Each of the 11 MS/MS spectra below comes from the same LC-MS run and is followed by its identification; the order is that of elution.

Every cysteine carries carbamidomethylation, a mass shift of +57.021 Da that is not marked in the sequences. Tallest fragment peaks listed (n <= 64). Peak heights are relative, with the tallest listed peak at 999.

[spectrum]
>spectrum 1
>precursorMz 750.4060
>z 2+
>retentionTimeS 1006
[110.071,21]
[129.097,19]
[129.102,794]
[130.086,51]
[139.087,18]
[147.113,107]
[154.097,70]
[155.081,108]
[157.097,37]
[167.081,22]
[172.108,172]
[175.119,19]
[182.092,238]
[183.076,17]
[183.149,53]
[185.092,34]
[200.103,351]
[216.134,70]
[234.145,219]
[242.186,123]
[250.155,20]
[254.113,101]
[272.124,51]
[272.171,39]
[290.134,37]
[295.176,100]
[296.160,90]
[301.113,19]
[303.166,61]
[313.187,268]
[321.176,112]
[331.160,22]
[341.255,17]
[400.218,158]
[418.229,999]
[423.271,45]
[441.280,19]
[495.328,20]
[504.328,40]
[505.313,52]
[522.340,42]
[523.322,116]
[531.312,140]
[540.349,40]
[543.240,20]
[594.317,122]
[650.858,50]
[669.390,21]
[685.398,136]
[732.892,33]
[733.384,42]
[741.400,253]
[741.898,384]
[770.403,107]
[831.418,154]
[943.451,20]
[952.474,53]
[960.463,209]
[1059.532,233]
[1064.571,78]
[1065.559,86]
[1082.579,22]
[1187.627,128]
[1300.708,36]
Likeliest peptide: QAIKVEGNELPSSK, 0.99
Modified residues: none
Peak labels: y1-H2O = 129.102; y1-NH3 = 130.086; y1 = 147.113; int. PS-CO = 157.097; int. PS-H2O = 167.081; a2 = 172.108; b2-H2O = 182.092; b2-NH3 = 183.076; int. PS = 185.092; b2 = 200.103; y2-H2O = 216.134; y2 = 234.145; int. IK = 242.186; int. PSS-H2O = 254.113; int. PSS = 272.124; b3-H2O = 295.176; b3-NH3 = 296.160; int. EGN = 301.113; y3-H2O = 303.166; b3 = 313.187; y3 = 321.176; int. IKV = 341.255; y4-H2O = 400.218; y4 = 418.229; b4-H2O = 423.271; b4 = 441.280; b5-H2O = 522.340; b5-NH3 = 523.322; y5 = 531.312; b5 = 540.349; y11^2+ = 594.317; y12^2+ = 650.858; b6 = 669.390; p-H2O^2+ = 741.400; p-NH3^2+ = 741.898; y8 = 831.418; b9-NH3 = 952.474; y9 = 960.463; y10 = 1059.532; b10-H2O = 1064.571; b10-NH3 = 1065.559; b10 = 1082.579; y11 = 1187.627; y12 = 1300.708

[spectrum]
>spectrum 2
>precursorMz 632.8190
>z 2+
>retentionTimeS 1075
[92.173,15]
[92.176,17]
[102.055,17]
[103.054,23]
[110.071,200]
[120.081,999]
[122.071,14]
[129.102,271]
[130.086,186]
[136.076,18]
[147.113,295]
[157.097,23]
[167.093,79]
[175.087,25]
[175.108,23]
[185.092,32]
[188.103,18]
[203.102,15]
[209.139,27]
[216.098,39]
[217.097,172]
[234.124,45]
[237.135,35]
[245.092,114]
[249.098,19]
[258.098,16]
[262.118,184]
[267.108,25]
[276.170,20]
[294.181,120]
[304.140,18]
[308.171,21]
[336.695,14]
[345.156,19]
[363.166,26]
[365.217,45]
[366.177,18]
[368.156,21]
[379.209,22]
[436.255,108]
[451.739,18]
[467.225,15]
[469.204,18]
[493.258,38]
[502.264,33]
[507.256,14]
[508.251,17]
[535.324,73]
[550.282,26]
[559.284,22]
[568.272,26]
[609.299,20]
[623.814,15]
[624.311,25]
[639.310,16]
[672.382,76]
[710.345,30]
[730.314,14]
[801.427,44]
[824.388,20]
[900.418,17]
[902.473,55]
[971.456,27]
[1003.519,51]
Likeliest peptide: FNTTEHVAAFK, 0.99
Modified residues: none
Peak labels: imm(E) = 102.055; imm(H) = 110.071; imm(F) = 120.081; y1-H2O = 129.102; y1-NH3 = 130.086; y1 = 147.113; int. TT-CO = 175.108; int. TT-H2O = 185.092; int. NT-CO = 188.103; int. TT = 203.102; int. HV-CO = 209.139; int. NT = 216.098; a2 = 234.124; int. HV = 237.135; b2-NH3 = 245.092; int. EH-H2O = 249.098; b2 = 262.118; int. EH = 267.108; y2-H2O = 276.170; y2 = 294.181; int. HVA = 308.171; y6^2+ = 336.695; b3-H2O = 345.156; b3 = 363.166; y3 = 365.217; int. EHV = 366.177; int. TEH = 368.156; int. HVAA = 379.209; y4 = 436.255; y8^2+ = 451.739; int. TEHV = 467.225; int. TTEH = 469.204; y9-H2O^2+ = 493.258; y9^2+ = 502.264; y5 = 535.324; y10-H2O^2+ = 550.282; y10^2+ = 559.284; p-H2O^2+ = 623.814; p-NH3^2+ = 624.311; y6 = 672.382; b6 = 730.314; y7 = 801.427; b8 = 900.418; y8 = 902.473; b9 = 971.456; y9 = 1003.519

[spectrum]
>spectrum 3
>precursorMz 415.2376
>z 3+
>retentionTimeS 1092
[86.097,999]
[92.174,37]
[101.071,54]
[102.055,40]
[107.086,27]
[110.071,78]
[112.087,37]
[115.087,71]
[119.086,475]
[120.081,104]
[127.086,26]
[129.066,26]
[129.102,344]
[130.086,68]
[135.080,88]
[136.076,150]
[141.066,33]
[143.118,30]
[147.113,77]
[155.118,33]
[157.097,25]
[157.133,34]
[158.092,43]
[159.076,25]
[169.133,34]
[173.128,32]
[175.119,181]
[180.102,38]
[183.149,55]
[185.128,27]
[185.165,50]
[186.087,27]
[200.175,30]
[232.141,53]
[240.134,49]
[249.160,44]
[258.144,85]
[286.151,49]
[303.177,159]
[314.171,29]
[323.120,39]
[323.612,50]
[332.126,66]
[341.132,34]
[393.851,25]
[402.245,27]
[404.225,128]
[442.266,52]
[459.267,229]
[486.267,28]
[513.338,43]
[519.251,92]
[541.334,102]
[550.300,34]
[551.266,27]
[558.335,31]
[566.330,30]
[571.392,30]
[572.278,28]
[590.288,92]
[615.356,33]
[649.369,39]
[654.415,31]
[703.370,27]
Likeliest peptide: KVDVVIADTAGR, 0.99
Modified residues: none
Peak labels: imm(L/I) = 86.097; imm(R-NH3) = 112.087; y1-NH3 = 158.092; y1 = 175.119; a2 = 200.175; y2 = 232.141; y3-NH3 = 286.151; y3 = 303.177; int. VDV = 314.171; y4 = 404.225; b4 = 442.266; a5 = 513.338; y5 = 519.251; b5 = 541.334; y6-H2O = 572.278; y6 = 590.288; b6 = 654.415; y7 = 703.370

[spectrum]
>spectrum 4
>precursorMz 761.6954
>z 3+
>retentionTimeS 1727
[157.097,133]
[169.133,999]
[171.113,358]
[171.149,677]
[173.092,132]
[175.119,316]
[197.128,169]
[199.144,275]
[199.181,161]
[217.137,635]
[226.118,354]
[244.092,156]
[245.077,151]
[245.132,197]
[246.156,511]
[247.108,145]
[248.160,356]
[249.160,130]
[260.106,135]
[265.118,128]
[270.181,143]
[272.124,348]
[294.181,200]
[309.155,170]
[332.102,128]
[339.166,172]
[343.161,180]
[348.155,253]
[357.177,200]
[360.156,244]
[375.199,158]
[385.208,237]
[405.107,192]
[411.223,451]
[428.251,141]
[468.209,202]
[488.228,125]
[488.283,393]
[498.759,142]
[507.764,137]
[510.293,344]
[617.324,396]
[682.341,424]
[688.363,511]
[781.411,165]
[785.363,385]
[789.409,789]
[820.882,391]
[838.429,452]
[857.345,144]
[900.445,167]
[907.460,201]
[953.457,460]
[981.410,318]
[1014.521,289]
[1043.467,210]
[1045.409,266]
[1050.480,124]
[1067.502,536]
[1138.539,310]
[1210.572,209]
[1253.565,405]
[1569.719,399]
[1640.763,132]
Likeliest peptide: VVGGCGIAPFDSSETTCELRK, 0.90
Modified residues: only the fixed ones
Peak labels: a2 = 171.149; b2 = 199.144; y13^2+ = 785.363; y14^2+ = 820.882; y7 = 907.460; y10 = 1210.572; y13 = 1569.719; y14 = 1640.763

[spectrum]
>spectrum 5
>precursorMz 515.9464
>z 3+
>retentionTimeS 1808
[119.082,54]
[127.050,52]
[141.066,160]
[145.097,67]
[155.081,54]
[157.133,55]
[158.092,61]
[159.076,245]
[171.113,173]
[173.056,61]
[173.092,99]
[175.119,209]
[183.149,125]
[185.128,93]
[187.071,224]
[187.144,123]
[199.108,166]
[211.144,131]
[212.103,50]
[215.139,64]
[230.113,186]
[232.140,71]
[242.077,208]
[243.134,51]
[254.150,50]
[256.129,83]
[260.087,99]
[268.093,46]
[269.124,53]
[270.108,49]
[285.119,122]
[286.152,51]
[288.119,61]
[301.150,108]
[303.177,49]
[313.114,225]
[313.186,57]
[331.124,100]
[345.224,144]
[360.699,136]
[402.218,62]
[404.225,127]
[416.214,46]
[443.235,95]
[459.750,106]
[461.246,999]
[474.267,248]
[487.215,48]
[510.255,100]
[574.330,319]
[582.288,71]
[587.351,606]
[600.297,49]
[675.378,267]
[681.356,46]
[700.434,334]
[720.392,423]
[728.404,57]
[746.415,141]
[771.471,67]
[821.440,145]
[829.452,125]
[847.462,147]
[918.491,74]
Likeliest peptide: GETQALVTATLGTQR, 0.99
Modified residues: none
Peak labels: y1-NH3 = 158.092; a2 = 159.076; y1 = 175.119; b2 = 187.071; b3-H2O = 270.108; y2-NH3 = 286.152; b3 = 288.119; int. TQA = 301.150; y2 = 303.177; int. QAL = 313.186; y3 = 404.225; y4-H2O = 443.235; y4 = 461.246; b5 = 487.215; y5 = 574.330; b6-H2O = 582.288; b6 = 600.297; y6 = 675.378; b7-H2O = 681.356; y7-H2O = 728.404; y7 = 746.415; y8-H2O = 829.452; y8 = 847.462

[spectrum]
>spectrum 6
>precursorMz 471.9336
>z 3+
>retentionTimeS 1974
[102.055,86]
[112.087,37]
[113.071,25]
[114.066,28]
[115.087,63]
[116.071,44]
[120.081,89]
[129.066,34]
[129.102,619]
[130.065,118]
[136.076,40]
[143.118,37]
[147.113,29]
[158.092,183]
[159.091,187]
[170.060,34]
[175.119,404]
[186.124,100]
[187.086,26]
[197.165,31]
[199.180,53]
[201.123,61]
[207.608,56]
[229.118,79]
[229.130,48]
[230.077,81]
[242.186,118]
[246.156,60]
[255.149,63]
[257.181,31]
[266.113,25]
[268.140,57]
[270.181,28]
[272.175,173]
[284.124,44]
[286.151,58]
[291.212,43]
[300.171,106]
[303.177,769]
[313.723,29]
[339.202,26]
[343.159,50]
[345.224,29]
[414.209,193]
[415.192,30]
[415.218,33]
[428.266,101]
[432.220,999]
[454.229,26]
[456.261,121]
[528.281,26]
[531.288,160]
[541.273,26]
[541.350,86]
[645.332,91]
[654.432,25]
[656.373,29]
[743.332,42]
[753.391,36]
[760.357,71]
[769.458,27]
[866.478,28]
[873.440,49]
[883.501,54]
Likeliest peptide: IKWILDNVEGAR, 0.95
Modified residues: none
Peak labels: imm(E) = 102.055; imm(R-NH3) = 112.087; int. GA = 129.066; y1-NH3 = 158.092; imm(W) = 159.091; y1 = 175.119; int. LD-CO = 201.123; y4-H2O^2+ = 207.608; int. LD = 229.118; y2-NH3 = 229.130; int. DN = 230.077; b2 = 242.186; y2 = 246.156; int. WI-CO = 272.175; y3-NH3 = 286.151; int. WI = 300.171; y3 = 303.177; int. LDN = 343.159; y4-H2O = 414.209; y4-NH3 = 415.192; b3 = 428.266; y4 = 432.220; int. WILD = 528.281; y5 = 531.288; b4 = 541.350; y6 = 645.332; b5 = 654.432; y7-NH3 = 743.332; y7 = 760.357; b6 = 769.458; b7-NH3 = 866.478; y8 = 873.440; b7 = 883.501

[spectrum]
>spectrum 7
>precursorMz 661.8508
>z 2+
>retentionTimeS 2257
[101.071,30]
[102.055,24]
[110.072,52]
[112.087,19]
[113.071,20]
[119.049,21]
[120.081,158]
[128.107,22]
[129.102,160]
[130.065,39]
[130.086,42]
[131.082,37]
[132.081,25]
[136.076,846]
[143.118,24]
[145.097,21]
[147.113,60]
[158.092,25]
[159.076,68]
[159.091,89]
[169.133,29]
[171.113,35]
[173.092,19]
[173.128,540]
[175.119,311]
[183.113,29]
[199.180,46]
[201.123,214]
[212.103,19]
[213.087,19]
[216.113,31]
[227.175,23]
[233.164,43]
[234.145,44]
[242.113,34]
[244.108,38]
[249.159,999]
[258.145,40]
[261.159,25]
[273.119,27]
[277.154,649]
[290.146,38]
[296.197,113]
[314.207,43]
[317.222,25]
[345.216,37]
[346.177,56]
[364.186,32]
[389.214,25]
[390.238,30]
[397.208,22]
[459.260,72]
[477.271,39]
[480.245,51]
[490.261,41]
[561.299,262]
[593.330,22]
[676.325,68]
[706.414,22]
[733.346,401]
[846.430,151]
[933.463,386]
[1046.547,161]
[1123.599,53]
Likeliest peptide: LYISLGDATVDR, 0.99
Modified residues: none
Peak labels: imm(R-NH3) = 112.087; imm(Y) = 136.076; int. LG-CO = 143.118; int. AT-CO = 145.097; y1-NH3 = 158.092; int. LG = 171.113; int. AT = 173.092; y1 = 175.119; a2 = 249.159; y2-NH3 = 273.119; b2 = 277.154; y2 = 290.146; int. ISL-H2O = 296.197; int. ISL = 314.207; int. YIS-H2O = 346.177; int. YIS = 364.186; y3 = 389.214; b3 = 390.238; b4-H2O = 459.260; b4 = 477.271; y4 = 490.261; y5 = 561.299; y6 = 676.325; y7 = 733.346; y8 = 846.430; y9 = 933.463; y10 = 1046.547
Likely interfering peptide: SIGSSSVLIFGEK, charge 2, m/z 662.36; its peaks: y1 = 147.113; b2 = 201.123; b3 = 258.145; y4 = 480.245; y5 = 593.330; y6 = 706.414; y11 = 1123.599

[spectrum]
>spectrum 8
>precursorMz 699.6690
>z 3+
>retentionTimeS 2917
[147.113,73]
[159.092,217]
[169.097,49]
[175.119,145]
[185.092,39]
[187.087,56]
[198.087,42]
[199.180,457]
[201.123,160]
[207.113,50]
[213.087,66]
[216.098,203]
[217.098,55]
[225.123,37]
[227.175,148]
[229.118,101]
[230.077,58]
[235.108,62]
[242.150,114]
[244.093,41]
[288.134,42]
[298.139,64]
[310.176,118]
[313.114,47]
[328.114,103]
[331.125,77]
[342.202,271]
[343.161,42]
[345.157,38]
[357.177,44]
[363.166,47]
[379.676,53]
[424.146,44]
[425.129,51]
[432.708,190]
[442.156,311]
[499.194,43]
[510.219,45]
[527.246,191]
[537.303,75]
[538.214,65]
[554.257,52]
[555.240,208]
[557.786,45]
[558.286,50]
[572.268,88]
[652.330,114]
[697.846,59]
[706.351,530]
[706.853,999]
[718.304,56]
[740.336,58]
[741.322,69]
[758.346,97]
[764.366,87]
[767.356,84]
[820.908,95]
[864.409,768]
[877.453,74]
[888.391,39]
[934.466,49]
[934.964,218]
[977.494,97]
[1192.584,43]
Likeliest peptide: IQDNTWFSQLPDDNIYK, 0.99
Modified residues: none
Peak labels: y1 = 147.113; imm(W) = 159.092; b2-NH3 = 225.123; b2 = 242.150; y2 = 310.176; int. DNT-H2O = 313.114; int. PDD = 328.114; int. DNT = 331.125; int. DNI = 343.161; int. FSQ-H2O = 345.157; b3 = 357.177; int. FSQ = 363.166; y7^2+ = 432.708; int. PDDN = 442.156; y4 = 537.303; b5-H2O = 554.257; b5-NH3 = 555.240; b5 = 572.268; y5 = 652.330; int. PDDNIY = 718.304; b6-H2O = 740.336; b6-NH3 = 741.322; b6 = 758.346; y6 = 767.356; y7 = 864.409; b7-NH3 = 888.391; y8 = 977.494; y10 = 1192.584

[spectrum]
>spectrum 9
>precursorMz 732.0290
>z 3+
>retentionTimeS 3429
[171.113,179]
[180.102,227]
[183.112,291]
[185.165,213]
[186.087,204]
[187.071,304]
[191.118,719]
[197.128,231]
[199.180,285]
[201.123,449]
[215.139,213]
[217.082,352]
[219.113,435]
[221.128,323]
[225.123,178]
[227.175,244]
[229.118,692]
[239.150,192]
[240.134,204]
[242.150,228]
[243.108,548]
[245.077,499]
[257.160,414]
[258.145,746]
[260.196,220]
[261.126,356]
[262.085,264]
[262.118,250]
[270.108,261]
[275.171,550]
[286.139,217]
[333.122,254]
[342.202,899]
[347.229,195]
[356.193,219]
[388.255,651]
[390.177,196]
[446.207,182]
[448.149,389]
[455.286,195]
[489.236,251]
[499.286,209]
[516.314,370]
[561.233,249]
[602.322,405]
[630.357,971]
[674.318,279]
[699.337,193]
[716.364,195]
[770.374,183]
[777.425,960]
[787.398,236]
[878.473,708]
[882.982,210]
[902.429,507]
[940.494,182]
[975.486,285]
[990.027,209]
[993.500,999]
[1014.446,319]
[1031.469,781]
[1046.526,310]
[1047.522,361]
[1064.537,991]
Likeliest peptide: LDILM[+15.9949]NADEVADTFNQLQK, 0.99
Modified residues: oxidation on M5
Peak labels: int. VA = 171.113; int. NA = 186.087; int. AD = 187.071; int. IL-CO = 199.180; a2 = 201.123; int. DT = 217.082; int. IL = 227.175; b2 = 229.118; int. QL = 242.150; int. NQ = 243.108; int. DE = 245.077; y2-H2O = 257.160; y2-NH3 = 258.145; int. LM[+15.9949] = 261.126; int. M[+15.9949]N = 262.085; int. FN = 262.118; y2 = 275.171; int. VAD = 286.139; int. M[+15.9949]NA = 333.122; b3 = 342.202; int. NQL = 356.193; y3 = 388.255; int. FNQ = 390.177; int. LM[+15.9949]NA = 446.207; int. M[+15.9949]NAD = 448.149; b4 = 455.286; int. DILM[+15.9949] = 489.236; y4-NH3 = 499.286; y4 = 516.314; b5 = 602.322; y5 = 630.357; b6-NH3 = 699.337; b6 = 716.364; b7-NH3 = 770.374; y6 = 777.425; b7 = 787.398; y7 = 878.473; b8 = 902.429; y8-H2O = 975.486; y8 = 993.500; b9-NH3 = 1014.446; b9 = 1031.469; y9-H2O = 1046.526; y9-H2O iso1 = 1047.522; y9 = 1064.537

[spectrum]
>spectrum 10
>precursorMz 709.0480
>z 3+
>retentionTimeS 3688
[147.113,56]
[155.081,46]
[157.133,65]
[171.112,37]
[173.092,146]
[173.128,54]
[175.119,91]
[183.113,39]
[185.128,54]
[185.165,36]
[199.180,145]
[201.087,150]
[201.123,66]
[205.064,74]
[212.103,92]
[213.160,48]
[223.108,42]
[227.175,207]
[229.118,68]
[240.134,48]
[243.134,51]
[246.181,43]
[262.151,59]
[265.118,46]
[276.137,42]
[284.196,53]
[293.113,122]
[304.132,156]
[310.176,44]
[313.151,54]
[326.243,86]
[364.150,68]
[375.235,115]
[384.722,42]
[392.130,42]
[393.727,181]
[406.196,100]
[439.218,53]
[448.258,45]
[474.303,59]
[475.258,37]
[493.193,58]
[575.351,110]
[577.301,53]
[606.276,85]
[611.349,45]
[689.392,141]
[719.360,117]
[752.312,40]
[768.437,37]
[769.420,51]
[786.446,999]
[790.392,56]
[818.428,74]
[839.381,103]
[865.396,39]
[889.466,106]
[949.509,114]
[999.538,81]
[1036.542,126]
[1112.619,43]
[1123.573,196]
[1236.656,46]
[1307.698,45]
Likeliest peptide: AEYELLVALSSYPNTVLSR, 0.90
Modified residues: none
Peak labels: int. AL-CO = 157.133; int. VA = 171.112; a2 = 173.092; int. LS-CO = 173.128; y1 = 175.119; int. LS-H2O = 183.113; int. AL = 185.128; int. LV-CO = 185.165; int. LL-CO = 199.180; b2 = 201.087; int. LS = 201.123; int. PN = 212.103; int. LV = 213.160; int. LL = 227.175; int. EL = 243.134; y2 = 262.151; int. EY-CO = 265.118; int. LVA = 284.196; int. EY = 293.113; int. PNT = 313.151; int. LLV = 326.243; b3 = 364.150; y3 = 375.235; y7-H2O^2+ = 384.722; y7^2+ = 393.727; int. YEL = 406.196; y4 = 474.303; y8^2+ = 475.258; b4 = 493.193; y5 = 575.351; b5 = 606.276; y6 = 689.392; b6 = 719.360; y7-H2O = 768.437; y7-NH3 = 769.420; y7 = 786.446; b7 = 818.428; b8 = 889.466; y8 = 949.509; y9 = 1036.542; y10 = 1123.573; y11 = 1236.656; y12 = 1307.698

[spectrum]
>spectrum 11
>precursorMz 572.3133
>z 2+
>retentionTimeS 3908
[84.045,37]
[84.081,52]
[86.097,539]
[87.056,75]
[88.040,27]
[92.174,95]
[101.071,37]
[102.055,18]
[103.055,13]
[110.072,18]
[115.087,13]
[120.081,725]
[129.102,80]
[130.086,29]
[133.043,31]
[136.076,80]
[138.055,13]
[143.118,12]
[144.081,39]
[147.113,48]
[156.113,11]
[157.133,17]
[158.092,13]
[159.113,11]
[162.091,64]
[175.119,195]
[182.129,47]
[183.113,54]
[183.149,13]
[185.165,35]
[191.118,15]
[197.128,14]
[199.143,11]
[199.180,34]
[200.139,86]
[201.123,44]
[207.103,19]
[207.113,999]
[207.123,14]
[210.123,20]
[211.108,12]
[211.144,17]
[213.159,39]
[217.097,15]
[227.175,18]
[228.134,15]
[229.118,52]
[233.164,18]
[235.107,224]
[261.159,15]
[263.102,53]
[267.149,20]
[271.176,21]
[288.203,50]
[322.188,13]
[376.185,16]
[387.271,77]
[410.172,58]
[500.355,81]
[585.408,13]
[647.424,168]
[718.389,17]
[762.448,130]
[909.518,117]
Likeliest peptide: SFFDFLVLR, 0.99
Modified residues: none
Peak labels: imm(L/I) = 86.097; imm(D) = 88.040; imm(F) = 120.081; y1-NH3 = 158.092; y1 = 175.119; int. LV-CO = 185.165; a2 = 207.113; int. LV = 213.159; b2-H2O = 217.097; int. FL-CO = 233.164; b2 = 235.107; int. FL = 261.159; int. FD = 263.102; y2-NH3 = 271.176; y2 = 288.203; int. DFL = 376.185; y3 = 387.271; int. FFD = 410.172; y4 = 500.355; y5 = 647.424; y6 = 762.448; y7 = 909.518

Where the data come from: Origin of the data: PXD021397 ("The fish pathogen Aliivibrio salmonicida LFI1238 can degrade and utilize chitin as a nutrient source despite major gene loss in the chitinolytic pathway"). The sample derives from Aliivibrio salmonicida LFI1238. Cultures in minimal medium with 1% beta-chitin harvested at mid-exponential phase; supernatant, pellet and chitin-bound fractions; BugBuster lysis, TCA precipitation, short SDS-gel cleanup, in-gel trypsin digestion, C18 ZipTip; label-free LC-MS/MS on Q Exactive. Experimental condition: strain: LFI1238; medium: minimal medium with 1% beta-chitin as sole carbon source; time: mid-exponential phase. The digesting enzyme was trypsin. Recorded with HCD fragmentation (instrument: Q Exactive).